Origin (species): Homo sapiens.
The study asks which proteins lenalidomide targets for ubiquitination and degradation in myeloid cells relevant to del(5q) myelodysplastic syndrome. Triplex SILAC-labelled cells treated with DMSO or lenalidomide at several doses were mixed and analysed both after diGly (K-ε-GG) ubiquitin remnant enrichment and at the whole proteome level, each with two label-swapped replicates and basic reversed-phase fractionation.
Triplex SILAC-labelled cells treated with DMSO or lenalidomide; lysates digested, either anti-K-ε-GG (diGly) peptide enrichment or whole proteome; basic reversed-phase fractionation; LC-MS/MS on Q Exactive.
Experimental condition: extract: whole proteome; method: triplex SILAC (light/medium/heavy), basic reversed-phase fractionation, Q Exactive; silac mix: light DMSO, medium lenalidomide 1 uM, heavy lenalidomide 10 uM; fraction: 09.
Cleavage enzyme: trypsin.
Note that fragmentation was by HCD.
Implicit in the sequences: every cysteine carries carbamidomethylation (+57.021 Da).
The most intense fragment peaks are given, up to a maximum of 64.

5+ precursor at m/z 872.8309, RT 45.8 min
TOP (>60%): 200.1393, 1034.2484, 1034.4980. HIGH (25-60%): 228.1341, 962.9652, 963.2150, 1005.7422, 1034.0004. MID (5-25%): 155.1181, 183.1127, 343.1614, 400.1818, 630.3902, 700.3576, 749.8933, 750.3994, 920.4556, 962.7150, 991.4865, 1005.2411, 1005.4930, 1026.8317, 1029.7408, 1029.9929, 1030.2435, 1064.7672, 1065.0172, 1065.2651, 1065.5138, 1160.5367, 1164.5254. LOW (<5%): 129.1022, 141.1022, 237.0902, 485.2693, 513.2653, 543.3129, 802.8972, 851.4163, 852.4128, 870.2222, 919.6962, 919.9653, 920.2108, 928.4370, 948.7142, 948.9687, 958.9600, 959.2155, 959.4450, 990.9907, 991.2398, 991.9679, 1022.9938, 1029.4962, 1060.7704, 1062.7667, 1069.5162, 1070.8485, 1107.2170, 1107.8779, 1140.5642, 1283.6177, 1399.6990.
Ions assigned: y1-H2O at 129.1022 | a2 at 200.1393 | b2 at 228.1341 | b3 at 343.1614 | b4 at 400.1818 | a5 at 485.2693 | b5 at 513.2653 | y5 at 630.3902 | y12²⁺ at 700.3576 | y13²⁺ at 749.8933 | y13²⁺ M+1 at 750.3994 | b15-H2O²⁺ at 802.8972 | y22³⁺ at 851.4163 | y27³⁺ at 1026.8317 | y28³⁺ at 1069.5162 | y29³⁺ at 1107.2170 | y12 at 1399.6990
Peptide: NIDGIGDQEVIKPENGEHQDSTLKEDVPEQGKDDVREVK
Certainty: 90%
Modifications: none
Theoretical neutral mass: 4359.1102 Da
Matched intensity: 24%
Backbone bonds with an ion: 11 of 38
Protein: Putative E3 ubiquitin-protein ligase UBR7 (UBR7, Q8N806)
Organism: Homo sapiens
Neutral mass: 4359.118 Da
Residues the ladder does not order: N1-I2, G6-V10, P13-E17, H18-D26, P28-D34, V35-K39